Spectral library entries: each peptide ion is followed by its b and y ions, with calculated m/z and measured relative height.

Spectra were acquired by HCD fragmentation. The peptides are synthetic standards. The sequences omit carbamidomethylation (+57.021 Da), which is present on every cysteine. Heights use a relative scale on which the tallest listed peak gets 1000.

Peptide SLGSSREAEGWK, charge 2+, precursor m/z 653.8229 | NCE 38
147.1128: 770 <y1>;
201.1234: 320 <b2>;
258.1448: 90 <b3>;
333.1921: 200 <y2>;
345.1768: 10 <b4>;
390.2136: 320 <y3>;
519.2562: 70 <y4>;
525.2542: 40 <y9++>;
553.7649: 170 <y10++>;
580.7702: 30 <b11++>;
588.3100: 100 <b6>;
590.2933: 60 <y5>;
610.3069: 100 <y11++>;
719.3359: 40 <y6>;
788.3897: 120 <b8>;
917.4323: 490 <b9>;
962.4690: 70 <y8>;
974.4537: 1000 <b10>;
1049.5011: 90 <y9>;
1106.5225: 720 <y10>;
1160.5331: 220 <b11>;
1219.6066: 20 <y11>

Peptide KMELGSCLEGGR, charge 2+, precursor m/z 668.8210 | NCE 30
175.1190: 80 <y1>;
232.1404: 10 <y2>;
260.1427: 160 <b2>;
289.1619: 230 <y3>;
389.1853: 150 <b3>;
418.2045: 70 <y4>;
502.2694: 140 <b4>;
531.2885: 80 <y5>;
559.2908: 50 <b5>;
604.7736: 40 <y11++>;
646.3229: 20 <b6>;
691.3192: 130 <y6>;
778.3512: 200 <y7>;
835.3727: 1000 <y8>;
919.4376: 20 <b8>;
948.4567: 610 <y9>;
1048.4802: 70 <b9>;
1077.4994: 960 <y10>;
1208.5398: 680 <y11>

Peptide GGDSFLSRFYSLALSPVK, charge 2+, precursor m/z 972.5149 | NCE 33
147.1128: 310 <y1>;
230.0771: 10 <b3>;
246.1812: 90 <y2>;
317.1092: 30 <b4>;
343.2340: 1000 <y3>;
430.2660: 510 <y4>;
464.1776: 30 <b5>;
543.3501: 100 <y5>;
577.2617: 10 <b6>;
609.2829: 40 <b11++>;
614.3872: 110 <y6>;
665.8250: 40 <b12++>;
684.3877: 10 <y12++>;
701.3435: 90 <b13++>;
727.4713: 30 <y7>;
740.9297: 10 <y13++>;
757.8856: 10 <b14++>;
801.4016: 30 <b15++>;
814.5033: 50 <y8>;
820.3948: 60 <b8>;
849.9279: 20 <b16++>;
857.9800: 340 <y15++>;
915.4935: 20 <y16++>;
967.4632: 40 <b9>;
977.5666: 30 <y9>;
1124.6350: 30 <y10>;
1130.5265: 70 <b10>;
1217.5586: 80 <b11>;
1330.6426: 80 <b12>;
1367.7682: 20 <y12>;
1401.6797: 180 <b13>;
1514.7638: 150 <b14>;
1601.7958: 240 <b15>;
1797.9170: 20 <b17>

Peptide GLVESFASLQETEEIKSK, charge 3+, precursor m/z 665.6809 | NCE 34
147.1128: 250 <y1>;
171.1128: 1000 <b2>;
234.1448: 540 <y2>;
270.1812: 450 <b3>;
362.2398: 570 <y3>;
399.2238: 90 <b4>;
417.7320: 60 <y7++>;
475.3239: 360 <y4>;
546.2826: 90 <y9++>;
602.8246: 140 <y10++>;
604.3665: 250 <y5>;
646.3406: 300 <y11++>;
681.8592: 460 <y12++>;
733.4091: 260 <y6>;
755.3934: 320 <y13++>;
798.9094: 530 <y14++>;
834.4567: 620 <y7>;
863.4307: 340 <y15++>;
904.4775: 70 <b9>;
912.9649: 150 <y16++>;
963.4993: 770 <y8>;
1091.5579: 800 <y9>;
1204.6420: 430 <y10>;
1291.6740: 670 <y11>;
1362.7111: 370 <y12>;
1596.8115: 50 <y14>

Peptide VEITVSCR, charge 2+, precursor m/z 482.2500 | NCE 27
175.1190: 20 <y1>;
229.1183: 810 <b2>;
311.6525: 20 <y5++>;
335.1496: 30 <y2>;
342.2024: 70 <b3>;
368.1945: 70 <y6++>;
422.1816: 270 <y3>;
443.2500: 40 <b4>;
521.2501: 310 <y4>;
622.2977: 850 <y5>;
735.3818: 1000 <y6>;
864.4244: 180 <y7>

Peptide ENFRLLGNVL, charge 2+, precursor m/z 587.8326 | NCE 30
132.1019: 200 <y1>;
231.1703: 170 <y2>;
244.0928: 50 <b2>;
387.2189: 10 <b6++>;
402.2347: 10 <y4>;
415.7296: 20 <b7++>;
472.7511: 100 <b8++>;
522.2853: 90 <b9++>;
547.2623: 60 <b4>;
660.3464: 70 <b5>;
773.4304: 200 <b6>;
784.5040: 30 <y7>;
830.4519: 180 <b7>;
931.5724: 50 <y8>;
944.4948: 1000 <b8>;
1043.5632: 150 <b9>

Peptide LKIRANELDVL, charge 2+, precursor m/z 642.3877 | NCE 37
132.1019: 90 <y1>;
231.1703: 110 <y2>;
242.1863: 60 <b2>;
355.2704: 20 <b3>;
413.2507: 120 <b7++>;
469.7927: 60 <b8++>;
511.3715: 40 <b4>;
527.3062: 380 <b9++>;
576.8404: 30 <b10++>;
582.4086: 20 <b5>;
696.4515: 60 <b6>;
825.4941: 270 <b7>;
929.5051: 30 <y8>;
938.5782: 100 <b8>;
1042.5891: 70 <y9>;
1053.6051: 1000 <b9>;
1152.6736: 40 <b10>

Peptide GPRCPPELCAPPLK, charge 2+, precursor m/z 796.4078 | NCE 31
147.1128: 69 <y1>;
311.1826: 69 <b3>;
357.2496: 138 <y3>;
454.3024: 1000 <y4>;
471.2133: 69 <b4>;
525.3395: 69 <y5>;
534.2417: 69 <b9++>;
569.7603: 103 <b10++>;
618.2866: 103 <b11++>;
666.8130: 69 <b12++>;
685.3702: 34 <y6>;
794.3614: 103 <b7>;
798.4542: 34 <y7>;
907.4454: 69 <b8>;
1067.4761: 69 <b9>;
1121.6023: 103 <y10>;
1138.5132: 552 <b10>;
1235.5659: 34 <b11>

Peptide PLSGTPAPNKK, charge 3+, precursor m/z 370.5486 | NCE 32
147.1128: 120 <y1>;
211.1441: 190 <b2>;
243.6554: 160 <y4++>;
275.2078: 210 <y2>;
298.1761: 140 <b3>;
327.7003: 130 <y6++>;
355.1976: 130 <b4>;
389.2507: 200 <y3>;
456.2453: 610 <b5>;
486.3035: 1000 <y4>;
557.3406: 150 <y5>;
654.3933: 220 <y6>;
812.4625: 20 <y8>;
899.4945: 20 <y9>

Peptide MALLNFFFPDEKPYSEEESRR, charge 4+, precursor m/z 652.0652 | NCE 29
175.1190: 30 <y1>;
203.0849: 290 <b2>;
316.1689: 220 <b3>;
338.6723: 10 <y5++>;
429.2530: 20 <b4>;
470.5600: 10 <y11+++>;
541.2533: 290 <y13+++>;
543.2960: 20 <b5>;
576.7676: 100 <y9++>;
590.2761: 120 <y14+++>;
639.2989: 70 <y15+++>;
640.8151: 60 <y10++>;
688.3217: 90 <y16+++>;
690.3643: 30 <b6>;
705.3364: 160 <y11++>;
726.3360: 150 <y17+++>;
762.8499: 70 <y12++>;
764.0307: 100 <y18+++>;
801.7253: 50 <y19+++>;
811.3763: 1000 <y13++>;
825.4044: 30 <y20+++>;
837.4327: 20 <b7>;
884.9105: 390 <y14++>;
958.4447: 320 <y15++>;
1031.9789: 110 <y16++>;
1089.0004: 80 <y17++>;
1094.5009: 10 <b18++>;
1145.5424: 20 <y18++>

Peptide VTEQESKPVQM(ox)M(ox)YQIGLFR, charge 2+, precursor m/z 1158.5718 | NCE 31
175.1190: 60 <y1>;
201.1234: 30 <b2>;
322.1874: 40 <y2>;
330.1660: 20 <b3>;
435.2714: 20 <y3>;
458.2245: 70 <b4>;
492.2929: 140 <y4>;
587.2672: 140 <b5>;
605.3770: 60 <y5>;
674.2991: 70 <b6>;
733.4355: 50 <y6>;
757.8784: 40 <y12++>;
802.3941: 90 <b7>;
821.9258: 50 <y13++>;
865.4418: 50 <y14++>;
896.4988: 50 <y7>;
899.4469: 20 <b8>;
929.9631: 30 <y15++>;
993.9924: 20 <y16++>;
998.5153: 30 <b9>;
1043.5343: 30 <y8>;
1058.5137: 30 <y17++>;
1109.0376: 20 <y18++>;
1126.5739: 1000 <b10>;
1318.6283: 20 <y10>;
1514.7494: 260 <y12>;
1642.8444: 20 <y13>;
1729.8765: 20 <y14>

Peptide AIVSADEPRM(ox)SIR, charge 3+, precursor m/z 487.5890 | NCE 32
175.1190: 90 <y1>;
185.1284: 333 <b2>;
284.1969: 26 <b3>;
288.2030: 13 <y2>;
388.2158: 205 <y6++>;
452.7371: 167 <y7++>;
510.2506: 51 <y8++>;
545.7691: 128 <y9++>;
557.2930: 641 <b6>;
589.2852: 680 <y10++>;
638.8193: 1000 <y11++>

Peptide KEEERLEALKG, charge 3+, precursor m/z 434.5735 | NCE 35
204.1343: 1000 <y2>;
317.2183: 62 <y3>;
388.2554: 62 <y4>;
457.7325: 312 <b7++>;
458.2665: 62 <y8++>;
493.2511: 500 <b8++>;
522.7878: 187 <y9++>;
549.7931: 250 <b9++>;
587.3091: 437 <y10++>;
985.4949: 125 <b8>